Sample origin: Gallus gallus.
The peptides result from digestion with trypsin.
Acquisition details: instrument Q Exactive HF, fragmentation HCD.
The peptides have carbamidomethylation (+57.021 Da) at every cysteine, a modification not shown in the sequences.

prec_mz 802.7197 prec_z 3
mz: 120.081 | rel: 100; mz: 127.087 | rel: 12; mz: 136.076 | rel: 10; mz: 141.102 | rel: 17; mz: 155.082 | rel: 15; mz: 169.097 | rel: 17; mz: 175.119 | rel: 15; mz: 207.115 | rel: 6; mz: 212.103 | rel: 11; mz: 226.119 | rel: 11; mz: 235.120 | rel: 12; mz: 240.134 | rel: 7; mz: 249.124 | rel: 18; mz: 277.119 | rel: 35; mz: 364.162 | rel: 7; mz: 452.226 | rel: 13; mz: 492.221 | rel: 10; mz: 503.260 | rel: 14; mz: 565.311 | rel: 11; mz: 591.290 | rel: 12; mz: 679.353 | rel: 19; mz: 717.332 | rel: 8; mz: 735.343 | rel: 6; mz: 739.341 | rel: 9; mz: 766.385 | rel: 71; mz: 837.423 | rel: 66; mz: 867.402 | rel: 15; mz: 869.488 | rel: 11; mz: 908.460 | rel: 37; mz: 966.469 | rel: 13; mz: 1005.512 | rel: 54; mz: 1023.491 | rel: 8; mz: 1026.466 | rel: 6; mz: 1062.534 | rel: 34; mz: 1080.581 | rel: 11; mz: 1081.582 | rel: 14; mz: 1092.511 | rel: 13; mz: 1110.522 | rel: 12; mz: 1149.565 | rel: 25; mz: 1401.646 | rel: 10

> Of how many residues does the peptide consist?
The peptide has 22 residues.

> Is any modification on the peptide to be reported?
No, there is none to report.

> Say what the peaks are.
120.08 -> Imm-F, 127.09 -> int. GP-CO, 136.08 -> Imm-Y, 141.10 -> int. PA-CO, 155.08 -> int. GP, 169.10 -> int. PA, 175.12 -> y1, 226.12 -> int. GPA, 235.12 -> int. PH, 240.13 -> int. PAA, 249.12 -> a2, 277.12 -> b2, 364.16 -> int. PHE, 452.23 -> y3, 492.22 -> int. PHEQ, 503.26 -> y9^2, 565.31 -> y4, 591.29 -> int. PHEQV, 679.35 -> y5, 739.34 -> b6, 766.39 -> y6, 837.42 -> y7, 867.40 -> b7, 908.46 -> y8, 966.47 -> b8, 1005.51 -> y9, 1023.49 -> b9, 1062.53 -> y10, 1092.51 -> b10-H2O, 1110.52 -> b10, 1149.57 -> y11, 1401.65 -> b13

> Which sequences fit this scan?
FEVPHEQVGSFSGPAASNLNYR (confidence 0.99)

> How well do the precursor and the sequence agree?
Compared with the calculated m/z (802.7206), the error amounts to -1.1 ppm.

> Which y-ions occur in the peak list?
y1, y3, y4, y5, y6, y7, y8, y9, y10 and y11.

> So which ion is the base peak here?
m/z 120.081 represents Imm-F, namely the immonium ion of phenylalanine.